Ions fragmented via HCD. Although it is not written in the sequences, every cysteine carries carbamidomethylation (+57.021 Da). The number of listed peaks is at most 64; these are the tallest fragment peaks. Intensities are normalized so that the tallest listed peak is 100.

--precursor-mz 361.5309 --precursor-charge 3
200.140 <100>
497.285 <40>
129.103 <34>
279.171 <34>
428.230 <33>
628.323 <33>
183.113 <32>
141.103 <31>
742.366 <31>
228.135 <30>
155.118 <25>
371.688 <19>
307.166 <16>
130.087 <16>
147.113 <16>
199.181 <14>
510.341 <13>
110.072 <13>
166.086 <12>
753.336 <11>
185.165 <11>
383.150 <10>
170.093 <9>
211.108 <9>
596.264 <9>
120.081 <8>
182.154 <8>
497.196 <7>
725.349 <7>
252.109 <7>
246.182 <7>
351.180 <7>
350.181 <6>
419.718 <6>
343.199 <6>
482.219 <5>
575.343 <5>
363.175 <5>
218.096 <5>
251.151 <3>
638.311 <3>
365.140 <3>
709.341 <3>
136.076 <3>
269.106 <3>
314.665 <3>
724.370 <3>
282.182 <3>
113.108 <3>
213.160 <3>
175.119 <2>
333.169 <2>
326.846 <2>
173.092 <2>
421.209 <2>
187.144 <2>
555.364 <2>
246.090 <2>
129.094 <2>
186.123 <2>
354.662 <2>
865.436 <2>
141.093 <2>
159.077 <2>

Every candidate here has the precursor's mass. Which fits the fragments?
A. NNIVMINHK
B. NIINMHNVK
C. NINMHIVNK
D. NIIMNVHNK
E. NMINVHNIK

B. Compare the matched b and y ions: 1 for A, 9 for B, 3 for C, 6 for D and 3 for E.

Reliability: confident, 99%
Fragment matches: imm. H (110.072), y(1)-H2O (129.103), y(1)-NH3 (130.087), y(1) (147.113), a(2) (200.140), b(2)-NH3 (211.108), int NM-CO (218.096), b(2) (228.135), int NM (246.090), y(2) (246.182), int HN (252.109), int MH (269.106), y(5)²⁺ (314.665), y(3)-NH3 (343.199), int HNV (351.180), y(6)-NH3²⁺ (363.175), y(6)²⁺ (371.688), int NMH (383.150), y(7)-NH3²⁺ (419.718), y(7)²⁺ (428.230), int MHNV (482.219), int NMHN (497.196), y(4) (497.285), y(5) (628.323), y(6) (742.366)